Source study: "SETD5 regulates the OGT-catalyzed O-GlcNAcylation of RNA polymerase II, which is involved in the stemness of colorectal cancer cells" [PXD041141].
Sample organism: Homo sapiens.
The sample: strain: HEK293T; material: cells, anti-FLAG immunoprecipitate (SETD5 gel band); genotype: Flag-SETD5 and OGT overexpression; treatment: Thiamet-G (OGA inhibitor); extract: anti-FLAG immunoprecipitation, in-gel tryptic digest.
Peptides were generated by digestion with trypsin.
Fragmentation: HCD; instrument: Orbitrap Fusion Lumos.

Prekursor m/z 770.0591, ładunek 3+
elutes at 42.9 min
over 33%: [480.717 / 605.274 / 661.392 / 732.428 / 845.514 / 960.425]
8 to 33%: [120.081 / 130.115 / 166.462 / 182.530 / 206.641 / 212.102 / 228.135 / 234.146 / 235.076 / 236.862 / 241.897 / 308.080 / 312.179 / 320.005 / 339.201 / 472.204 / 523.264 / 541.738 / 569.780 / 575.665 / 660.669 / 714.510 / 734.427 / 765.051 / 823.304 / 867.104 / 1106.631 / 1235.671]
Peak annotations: 732.43 [y7]; 845.51 [y8]; 605.27 [b5]; 960.43 [b9]; 661.39 [y6]; 480.72 [b9^2]; 1106.63 [y10]; 1235.67 [y11]; 235.08 [b2]; 228.14 [internal LN]; 234.15 [y2]; 472.20 [b9-17^2]; 120.08 [immonium F]; 212.10 [internal PN]
Putative IDs:
1. M[Oxidation]SNKQPNSGIENFLASLNISK, probability 90%
Elemental formula: C98H162N28O34S | Theoretical neutral mass: 2307.1529 Da | Precursor error: +1.1 ppm | Share of listed intensity explained: 56% | Cleavages seen: 9 of 20 | From protein: 5'-3' exoribonuclease 1 (XRN1, Q8IZH2) | Observed mass: 2307.155 Da | Stretches of unproven order: M1-S2, N3-Q5, P6-G9, N12-F13, S16-I19, S20-K21